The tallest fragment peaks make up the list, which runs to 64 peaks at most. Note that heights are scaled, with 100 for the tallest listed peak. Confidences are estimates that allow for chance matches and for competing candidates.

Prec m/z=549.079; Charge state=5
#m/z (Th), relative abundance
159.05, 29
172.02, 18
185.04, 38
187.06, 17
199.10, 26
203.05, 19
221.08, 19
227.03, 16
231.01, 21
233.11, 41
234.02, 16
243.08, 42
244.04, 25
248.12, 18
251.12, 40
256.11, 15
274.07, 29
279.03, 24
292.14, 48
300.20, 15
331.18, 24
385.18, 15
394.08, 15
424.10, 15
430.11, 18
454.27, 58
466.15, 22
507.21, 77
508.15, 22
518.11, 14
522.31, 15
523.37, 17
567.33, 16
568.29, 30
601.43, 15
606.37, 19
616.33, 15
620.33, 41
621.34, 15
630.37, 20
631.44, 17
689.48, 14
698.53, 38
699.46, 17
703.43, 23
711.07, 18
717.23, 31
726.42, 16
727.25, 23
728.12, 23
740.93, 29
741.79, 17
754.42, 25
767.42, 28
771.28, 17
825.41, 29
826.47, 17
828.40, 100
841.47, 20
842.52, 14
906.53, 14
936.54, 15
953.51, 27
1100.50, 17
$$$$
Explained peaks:
imm(W)	159.05
a2	251.12
b2	279.03
y2	292.14
b3	394.08
y4	507.21
y4+i	508.15
y10²⁺	601.43
y5	620.33
y5+i	621.34
y12²⁺	698.53
y18³⁺	717.23
y6	767.42
y8	953.51
y9	1100.50
Sequences that fit:
* YDDQAWAR(+10)PPK(+8)PPTFGEFLSQHK(+8) [near certain, 99%]
Modifications: a heavy SILAC label on R8, a heavy SILAC label on K11 and a heavy SILAC label on K23
Taxon: Homo sapiens
Stretches of unproven order: Y1-D2, Q4-A5, W6-K11, G16-E17, S20-Q21, H22-K23

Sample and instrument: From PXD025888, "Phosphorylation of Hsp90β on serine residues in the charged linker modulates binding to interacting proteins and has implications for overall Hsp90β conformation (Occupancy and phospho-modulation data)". Sample: Homo sapiens. The measurements were made on Orbitrap Fusion. Fragment masses are of low resolution, good to about 0.5 m/z.